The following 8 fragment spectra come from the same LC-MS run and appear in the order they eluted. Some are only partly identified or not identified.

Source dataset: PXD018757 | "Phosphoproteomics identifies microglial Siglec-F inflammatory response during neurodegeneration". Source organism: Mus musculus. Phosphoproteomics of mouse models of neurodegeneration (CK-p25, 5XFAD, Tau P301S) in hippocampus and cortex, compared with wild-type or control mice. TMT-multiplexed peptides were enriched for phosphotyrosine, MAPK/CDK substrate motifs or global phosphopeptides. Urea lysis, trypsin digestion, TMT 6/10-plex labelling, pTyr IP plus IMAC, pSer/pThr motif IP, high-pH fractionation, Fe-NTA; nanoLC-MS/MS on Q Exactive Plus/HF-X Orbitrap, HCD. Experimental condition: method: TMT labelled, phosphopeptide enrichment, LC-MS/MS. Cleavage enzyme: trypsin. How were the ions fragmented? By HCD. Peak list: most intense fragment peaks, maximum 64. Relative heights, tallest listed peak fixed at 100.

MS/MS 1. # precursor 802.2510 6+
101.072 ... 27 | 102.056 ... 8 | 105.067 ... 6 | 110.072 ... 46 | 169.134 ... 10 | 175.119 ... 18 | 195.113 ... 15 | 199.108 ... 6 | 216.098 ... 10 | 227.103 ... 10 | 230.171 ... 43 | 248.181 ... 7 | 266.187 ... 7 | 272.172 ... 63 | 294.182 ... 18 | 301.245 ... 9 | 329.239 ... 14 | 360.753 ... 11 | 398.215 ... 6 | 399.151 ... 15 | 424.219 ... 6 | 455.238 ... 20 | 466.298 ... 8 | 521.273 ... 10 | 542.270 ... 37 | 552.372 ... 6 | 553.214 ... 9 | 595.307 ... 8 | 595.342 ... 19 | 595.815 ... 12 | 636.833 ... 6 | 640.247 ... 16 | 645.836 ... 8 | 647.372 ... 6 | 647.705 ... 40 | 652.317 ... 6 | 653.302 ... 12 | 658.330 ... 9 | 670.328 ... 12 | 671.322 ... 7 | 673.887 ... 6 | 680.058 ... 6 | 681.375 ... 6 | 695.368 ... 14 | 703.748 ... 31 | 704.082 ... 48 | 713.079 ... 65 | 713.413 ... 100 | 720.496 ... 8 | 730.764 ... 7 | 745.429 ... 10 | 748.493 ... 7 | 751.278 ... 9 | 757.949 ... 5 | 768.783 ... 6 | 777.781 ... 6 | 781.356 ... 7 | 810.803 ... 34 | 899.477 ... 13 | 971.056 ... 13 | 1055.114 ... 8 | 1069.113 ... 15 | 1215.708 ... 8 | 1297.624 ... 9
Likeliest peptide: [TMT6plex]-VHEPPREDTVPPK[TMT6plex]PVPPVPPPTQHLQPEGDVSQQSGGS[Phospho]PR (90%)
Matched intensity: 77%
Source protein: Nuclear receptor corepressor 2 (Ncor2, Q9WU42)
Order not fixed by the main ion series: P4-D8, P11-K13, P19-Q34, G36-S38
Peak assignments: 101.072 -> Q immonium; 102.056 -> E immonium; 110.072 -> H immonium; 175.119 -> y_1; 195.113 -> PP internal; 199.108 -> PT internal; 216.098 -> SQ internal; 227.103 -> EP internal; 230.171 -> whole tag; 272.172 -> y_2; 294.182 -> VPP internal; 301.245 -> a_1; 329.239 -> b_1; 398.215 -> y_4-H3PO4; 399.151 -> PEGD internal; 424.219 -> PPTQ internal; 455.238 -> y_5-H3PO4; 466.298 -> b_2; 521.273 -> PPPTQ internal; 542.270 -> y_6-H3PO4; 552.372 -> PPK[TMT6plex] internal; 553.214 -> y_5; 595.307 -> b_8²⁺; 595.342 -> b_3; 636.833 -> b_9-H2O²⁺; 640.247 -> y_6; 645.836 -> b_9²⁺; 647.705 -> b_13³⁺; 658.330 -> PPPTQH internal; 670.328 -> y_7-H3PO4; 680.058 -> b_14³⁺; 695.368 -> b_10²⁺; 713.079 -> b_15³⁺; 713.413 -> b_15³⁺ iso1; 745.429 -> b_16³⁺; 748.493 -> PPK[TMT6plex]PV internal; 751.278 -> y_7-NH3; 777.781 -> b_17³⁺; 810.803 -> b_18³⁺; 971.056 -> b_13²⁺; 1069.113 -> b_15²⁺; 1215.708 -> b_18²⁺

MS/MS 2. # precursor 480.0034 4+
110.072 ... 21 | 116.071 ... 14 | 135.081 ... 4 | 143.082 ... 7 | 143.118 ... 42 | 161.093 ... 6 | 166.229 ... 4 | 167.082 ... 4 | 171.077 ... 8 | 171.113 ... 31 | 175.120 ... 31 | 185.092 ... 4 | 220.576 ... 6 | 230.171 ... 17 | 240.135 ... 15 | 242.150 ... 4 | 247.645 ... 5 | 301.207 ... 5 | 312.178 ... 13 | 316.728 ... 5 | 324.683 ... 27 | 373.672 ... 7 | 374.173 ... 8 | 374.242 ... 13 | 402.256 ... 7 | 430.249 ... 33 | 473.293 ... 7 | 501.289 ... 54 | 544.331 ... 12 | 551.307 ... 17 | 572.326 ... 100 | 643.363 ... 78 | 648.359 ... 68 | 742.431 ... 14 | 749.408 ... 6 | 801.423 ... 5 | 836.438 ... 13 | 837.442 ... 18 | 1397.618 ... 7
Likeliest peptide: [TMT6plex]-AEAAAVAGLSTPGS[Phospho]LHR (99%)
Matched intensity: 84%
Source protein: Arf-GAP with GTPase, ANK repeat and PH domain-containing protein 2 (Agap2, Q3UHD9)
Order not fixed by the main ion series: A7-T11, P12-L15
Peak assignments: 110.072 -> H immonium; 143.082 -> AA internal; 143.118 -> AV-CO internal; 171.113 -> AV internal; 175.120 -> y_1; 230.171 -> whole tag; 242.150 -> AAV internal; 247.645 -> y_4-H3PO4²⁺; 301.207 -> b_1; 312.178 -> y_2; 324.683 -> y_6-H3PO4²⁺; 373.672 -> y_6²⁺; 402.256 -> a_2; 430.249 -> b_2; 473.293 -> a_3; 501.289 -> b_3; 544.331 -> a_4; 551.307 -> y_5-H3PO4; 572.326 -> b_4; 643.363 -> b_5; 648.359 -> y_6-H3PO4; 742.431 -> b_6; 749.408 -> y_7-H3PO4; 836.438 -> y_8-H3PO4

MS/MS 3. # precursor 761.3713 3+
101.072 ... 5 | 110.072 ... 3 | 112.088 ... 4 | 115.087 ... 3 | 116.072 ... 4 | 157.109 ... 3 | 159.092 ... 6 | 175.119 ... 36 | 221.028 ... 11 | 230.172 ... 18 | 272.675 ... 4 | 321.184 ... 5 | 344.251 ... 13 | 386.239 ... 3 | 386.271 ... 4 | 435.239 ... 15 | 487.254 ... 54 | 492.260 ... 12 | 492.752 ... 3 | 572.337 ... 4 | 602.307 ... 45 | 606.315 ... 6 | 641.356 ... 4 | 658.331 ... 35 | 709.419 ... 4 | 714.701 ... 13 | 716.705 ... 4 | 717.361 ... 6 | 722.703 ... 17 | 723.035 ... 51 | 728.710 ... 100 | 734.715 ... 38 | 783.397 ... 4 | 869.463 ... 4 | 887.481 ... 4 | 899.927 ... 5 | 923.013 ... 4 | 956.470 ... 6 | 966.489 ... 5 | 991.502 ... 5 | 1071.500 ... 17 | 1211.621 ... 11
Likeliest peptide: [TMT6plex]-RGES[Phospho]LDNLDSQRPGSWR (99%)
Matched intensity: 67%
Source protein: LIM domain only 7 (Lmo7, A0AAQ4VMW3)
Order not fixed by the main ion series: G2-E3, S4-D6, N7-D9, S10-R12, P13-W16
Peak assignments: 101.072 -> Q immonium; 112.088 -> R-NH3 immonium; 157.109 -> y_1-H2O; 159.092 -> W immonium; 175.119 -> y_1; 230.172 -> whole tag; 321.184 -> b_4-H3PO4²⁺; 386.271 -> b_1; 435.239 -> b_6-H3PO4²⁺; 487.254 -> y_8²⁺; 492.260 -> b_7-H3PO4²⁺; 572.337 -> b_3; 602.307 -> y_5; 606.315 -> b_9-H3PO4²⁺; 641.356 -> b_4-H3PO4; 658.331 -> y_11²⁺; 728.710 -> p-H3PO4³⁺; 869.463 -> b_6-H3PO4; 899.927 -> y_16-H3PO4²⁺; 956.470 -> y_8-NH3; 1071.500 -> y_9-NH3; 1211.621 -> b_9-H3PO4

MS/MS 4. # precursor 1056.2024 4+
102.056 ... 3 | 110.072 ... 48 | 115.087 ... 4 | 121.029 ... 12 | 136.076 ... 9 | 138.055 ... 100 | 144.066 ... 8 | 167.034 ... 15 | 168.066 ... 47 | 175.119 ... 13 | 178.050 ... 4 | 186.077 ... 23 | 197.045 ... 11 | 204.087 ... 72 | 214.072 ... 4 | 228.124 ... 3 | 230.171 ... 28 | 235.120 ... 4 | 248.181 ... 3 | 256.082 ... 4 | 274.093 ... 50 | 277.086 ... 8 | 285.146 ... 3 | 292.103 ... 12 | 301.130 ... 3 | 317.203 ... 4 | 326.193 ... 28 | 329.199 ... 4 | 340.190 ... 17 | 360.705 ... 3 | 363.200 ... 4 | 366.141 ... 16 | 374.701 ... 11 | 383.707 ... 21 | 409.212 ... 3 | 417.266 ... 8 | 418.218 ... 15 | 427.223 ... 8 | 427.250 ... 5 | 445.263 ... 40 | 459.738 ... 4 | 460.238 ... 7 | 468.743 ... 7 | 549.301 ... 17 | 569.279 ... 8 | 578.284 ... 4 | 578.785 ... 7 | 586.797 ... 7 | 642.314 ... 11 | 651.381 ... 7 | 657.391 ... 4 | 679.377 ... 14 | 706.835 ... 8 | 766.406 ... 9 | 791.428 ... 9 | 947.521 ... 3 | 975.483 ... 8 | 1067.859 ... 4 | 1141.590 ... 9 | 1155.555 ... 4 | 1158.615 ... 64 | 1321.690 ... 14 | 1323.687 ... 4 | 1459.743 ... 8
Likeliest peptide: [TMT6plex]-SQPHSSTSNQETSDS[Phospho]EM[Oxidation]EM[Oxidation]EAEHYPNGVLESVSTR (35%); else [TMT6plex]-SQPHSSTSNQETS[Phospho]DSEM[Oxidation]EM[Oxidation]EAEHYPNGVLESVSTR (30%); else [TMT6plex]-SQPHSSTSNQET[Phospho]SDSEM[Oxidation]EM[Oxidation]EAEHYPNGVLESVSTR (20%); else [TMT6plex]-SQPHSSTSNQETSDSEM[Oxidation]EM[Oxidation]EAEHY[Phospho]PNGVLESVSTR (5%)
The doubt is over which residue is modified.
Source protein: Ran-binding protein 10 (Ranbp10, Q6VN19)
Peak assignments for the first candidate: 102.056 -> E immonium; 110.072 -> H immonium; 136.076 -> Y immonium; 175.119 -> y_1; 230.171 -> whole tag; 235.120 -> PH internal; 277.086 -> EM[Oxidation] internal; 301.130 -> HY internal; 317.203 -> b_1; 340.190 -> b_4²⁺; 363.200 -> y_3; 374.701 -> b_5-H2O²⁺; 383.707 -> b_5²⁺; 417.266 -> a_2; 418.218 -> b_6-H2O²⁺; 427.223 -> b_6²⁺; 427.250 -> b_2-H2O; 445.263 -> b_2; 468.743 -> b_7-H2O²⁺; 549.301 -> y_5; 569.279 -> b_9-H2O²⁺; 578.284 -> b_9²⁺; 642.314 -> b_10²⁺; 651.381 -> a_4; 679.377 -> b_4; 706.835 -> b_11²⁺; 766.406 -> b_5; 791.428 -> y_7; 947.521 -> y_9; 1141.590 -> y_11-NH3; 1155.555 -> b_9; 1158.615 -> y_11

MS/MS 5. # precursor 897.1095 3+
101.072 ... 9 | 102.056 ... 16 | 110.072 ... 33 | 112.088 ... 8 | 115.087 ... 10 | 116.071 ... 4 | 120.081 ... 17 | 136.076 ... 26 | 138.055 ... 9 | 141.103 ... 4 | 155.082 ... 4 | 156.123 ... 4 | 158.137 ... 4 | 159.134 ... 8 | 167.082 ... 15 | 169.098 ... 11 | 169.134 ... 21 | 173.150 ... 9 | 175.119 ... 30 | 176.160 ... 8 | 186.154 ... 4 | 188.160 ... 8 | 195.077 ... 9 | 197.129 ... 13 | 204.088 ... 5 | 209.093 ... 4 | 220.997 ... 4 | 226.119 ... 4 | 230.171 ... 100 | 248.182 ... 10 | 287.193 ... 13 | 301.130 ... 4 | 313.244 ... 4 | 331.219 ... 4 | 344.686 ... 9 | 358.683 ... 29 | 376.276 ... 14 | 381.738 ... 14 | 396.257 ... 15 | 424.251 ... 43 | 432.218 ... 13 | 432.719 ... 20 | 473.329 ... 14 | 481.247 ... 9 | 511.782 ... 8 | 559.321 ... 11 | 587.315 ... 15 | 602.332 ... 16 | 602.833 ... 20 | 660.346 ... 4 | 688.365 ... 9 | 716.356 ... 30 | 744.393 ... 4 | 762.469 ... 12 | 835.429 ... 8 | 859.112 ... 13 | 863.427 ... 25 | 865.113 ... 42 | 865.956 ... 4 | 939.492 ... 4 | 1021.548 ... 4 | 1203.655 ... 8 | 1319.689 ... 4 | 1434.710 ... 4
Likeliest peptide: [TMT6plex]-GHYEFPVVDDLS[Phospho]SGDTK[TMT6plex]ER (95%)
Matched intensity: 64%
Order not fixed by the main ion series: P6-S12, S13-D15, T16-E18
Peak assignments: 102.056 -> E immonium; 110.072 -> H immonium; 112.088 -> R-NH3 immonium; 120.081 -> F immonium; 136.076 -> Y immonium; 169.134 -> PV-CO internal; 175.119 -> y_1; 197.129 -> PV internal; 230.171 -> whole tag; 287.193 -> b_1; 301.130 -> HY internal; 358.683 -> b_4²⁺; 381.738 -> y_4²⁺; 396.257 -> a_2; 424.251 -> b_2; 432.218 -> b_5²⁺; 559.321 -> a_3; 587.315 -> b_3; 602.332 -> y_9-H3PO4²⁺; 602.833 -> y_9-H3PO4²⁺ iso1; 688.365 -> a_4; 716.356 -> b_4; 762.469 -> y_4; 835.429 -> a_5; 863.427 -> b_5; 1021.548 -> y_7; 1203.655 -> y_9-H3PO4

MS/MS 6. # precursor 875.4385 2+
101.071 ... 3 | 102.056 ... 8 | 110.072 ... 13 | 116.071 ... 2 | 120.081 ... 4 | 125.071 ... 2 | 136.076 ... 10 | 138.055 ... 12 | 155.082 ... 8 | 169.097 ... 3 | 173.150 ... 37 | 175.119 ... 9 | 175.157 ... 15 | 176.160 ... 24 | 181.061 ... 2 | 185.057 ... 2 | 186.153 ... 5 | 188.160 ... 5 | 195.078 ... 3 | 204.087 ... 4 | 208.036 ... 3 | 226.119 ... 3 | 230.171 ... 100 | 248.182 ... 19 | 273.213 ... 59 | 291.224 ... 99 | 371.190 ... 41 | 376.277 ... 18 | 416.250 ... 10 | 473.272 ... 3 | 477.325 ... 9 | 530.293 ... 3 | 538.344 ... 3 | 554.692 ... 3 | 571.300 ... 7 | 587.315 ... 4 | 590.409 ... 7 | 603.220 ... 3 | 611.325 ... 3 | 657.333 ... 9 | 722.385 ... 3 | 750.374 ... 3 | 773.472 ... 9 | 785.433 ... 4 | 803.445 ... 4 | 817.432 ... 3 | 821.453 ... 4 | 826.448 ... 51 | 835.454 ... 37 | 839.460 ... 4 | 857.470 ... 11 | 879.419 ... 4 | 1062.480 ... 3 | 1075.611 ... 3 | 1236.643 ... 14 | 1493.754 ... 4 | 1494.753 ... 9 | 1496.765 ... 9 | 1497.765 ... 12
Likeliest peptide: [TMT6plex]-WGGGYEGGS[Phospho]LTK[TMT6plex] (99%)
Matched intensity: 34%
Source protein: Diacylglycerol kinase gamma (Dgkg, Q91WG7)
Order not fixed by the main ion series: G7-S9
Peak assignments: 102.056 -> E immonium; 136.076 -> Y immonium; 230.171 -> whole tag; 376.277 -> y_1; 416.250 -> b_1; 473.272 -> b_2; 477.325 -> y_2; 530.293 -> b_3; 587.315 -> b_4; 590.409 -> y_3; 722.385 -> a_5; 750.374 -> b_5; 773.472 -> y_6-H3PO4; 826.448 -> p-H3PO4²⁺; 879.419 -> b_6; 1062.480 -> b_9-H3PO4; 1236.643 -> y_11-H3PO4

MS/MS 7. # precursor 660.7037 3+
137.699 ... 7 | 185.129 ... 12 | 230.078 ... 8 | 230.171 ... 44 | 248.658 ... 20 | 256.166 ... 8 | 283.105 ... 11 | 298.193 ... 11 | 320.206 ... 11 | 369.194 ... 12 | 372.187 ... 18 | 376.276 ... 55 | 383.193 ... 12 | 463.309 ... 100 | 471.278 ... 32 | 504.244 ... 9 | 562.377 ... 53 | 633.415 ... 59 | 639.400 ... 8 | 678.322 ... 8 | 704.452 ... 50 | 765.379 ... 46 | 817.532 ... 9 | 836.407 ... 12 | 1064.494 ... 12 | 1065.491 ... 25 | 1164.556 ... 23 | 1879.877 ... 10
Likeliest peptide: [TMT6plex]-ATS[Phospho]PVANGGVLAAVSK[TMT6plex] (85%); else [TMT6plex]-AT[Phospho]SPVANGGVLAAVSK[TMT6plex] (10%)
The doubt is over which residue is modified.
Matched intensity: 72%
Source protein: Protein KTI12 homolog (Kti12, Q9D1R2)
Order not fixed by the main ion series: A1-V5, N7-G9
Peak assignments for the first candidate: 185.129 -> LA internal; 230.171 -> whole tag; 256.166 -> LAA internal; 376.276 -> y_1; 463.309 -> y_2; 471.278 -> b_3-H3PO4; 562.377 -> y_3; 633.415 -> y_4; 704.452 -> y_5; 765.379 -> b_5; 817.532 -> y_6; 836.407 -> b_6; 1064.494 -> b_9

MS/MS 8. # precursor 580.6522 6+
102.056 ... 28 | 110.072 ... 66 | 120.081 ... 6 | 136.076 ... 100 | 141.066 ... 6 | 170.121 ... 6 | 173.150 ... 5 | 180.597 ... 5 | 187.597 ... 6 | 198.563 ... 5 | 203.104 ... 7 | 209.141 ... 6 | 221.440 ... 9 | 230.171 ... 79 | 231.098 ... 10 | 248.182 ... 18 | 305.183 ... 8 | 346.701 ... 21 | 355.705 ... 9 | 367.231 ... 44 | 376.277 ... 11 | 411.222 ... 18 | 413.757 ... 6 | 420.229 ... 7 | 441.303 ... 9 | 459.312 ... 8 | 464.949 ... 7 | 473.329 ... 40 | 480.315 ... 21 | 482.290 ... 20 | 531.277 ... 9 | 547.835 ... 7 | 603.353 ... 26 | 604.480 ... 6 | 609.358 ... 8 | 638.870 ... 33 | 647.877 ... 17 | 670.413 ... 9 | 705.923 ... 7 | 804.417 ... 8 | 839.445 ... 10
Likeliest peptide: [TMT6plex]-HLETELTK[TMT6plex]TESTYLAEIHRQS[Phospho]PK[TMT6plex] (95%)
Matched intensity: 84%
Source protein: Protein Aster-B (Gramd1b, Q80TI0)
Order not fixed by the main ion series: L6-K8, T9-I17, H18-S21
Peak assignments: 102.056 -> E immonium; 110.072 -> H immonium; 136.076 -> Y immonium; 203.104 -> ET-CO internal; 230.171 -> whole tag; 231.098 -> ET internal; 305.183 -> b_3²⁺; 346.701 -> b_4-H2O²⁺; 355.705 -> b_4²⁺; 367.231 -> b_1; 376.277 -> y_1; 411.222 -> b_5-H2O²⁺; 413.757 -> y_5-H3PO4²⁺; 420.229 -> b_5²⁺; 441.303 -> TK[TMT6plex]-H2O internal; 459.312 -> TK[TMT6plex] internal; 473.329 -> y_2; 480.315 -> b_2; 482.290 -> y_6-H3PO4²⁺; 531.277 -> y_6²⁺; 603.353 -> y_8-H3PO4²⁺; 609.358 -> b_3; 638.870 -> y_9-H3PO4²⁺; 670.413 -> y_4-H3PO4; 705.923 -> b_8²⁺; 839.445 -> b_5